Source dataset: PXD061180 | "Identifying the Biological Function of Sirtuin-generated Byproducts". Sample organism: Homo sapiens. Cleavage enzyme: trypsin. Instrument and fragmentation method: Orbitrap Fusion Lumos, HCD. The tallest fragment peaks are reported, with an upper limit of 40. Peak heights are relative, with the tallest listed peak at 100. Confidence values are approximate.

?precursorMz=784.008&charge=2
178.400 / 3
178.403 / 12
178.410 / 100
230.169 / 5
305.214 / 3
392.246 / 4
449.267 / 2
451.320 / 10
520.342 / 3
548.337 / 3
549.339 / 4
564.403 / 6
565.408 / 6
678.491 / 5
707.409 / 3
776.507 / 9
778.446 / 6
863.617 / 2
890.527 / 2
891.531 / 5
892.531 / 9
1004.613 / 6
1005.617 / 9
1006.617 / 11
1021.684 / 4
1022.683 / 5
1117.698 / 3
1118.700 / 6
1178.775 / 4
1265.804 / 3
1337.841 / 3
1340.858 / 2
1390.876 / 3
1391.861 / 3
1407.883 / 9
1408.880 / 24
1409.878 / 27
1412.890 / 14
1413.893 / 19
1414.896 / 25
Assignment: [TMTpro]-SGVGTALLLK[TMTpro]
Conf.: high, 90%
Modified residues: a TMTpro tag on the N-terminus and a TMTpro tag on K10; Explained intensity: 9%; Cleavages seen: 6 of 9; Protein match: Transferrin receptor protein 1 (TFRC, P02786); Position in protein: 419-428; Species: Homo sapiens; Observed mass: 1566.001 Da; Residues whose order the peaks leave open: G4-L7
Matched peaks: 305.21 is intact tag | 392.25 is b1 | 449.27 is b2 | 451.32 is y1 | 520.34 is a3 | 548.34 is b3 | 564.40 is y2 | 890.53 is b7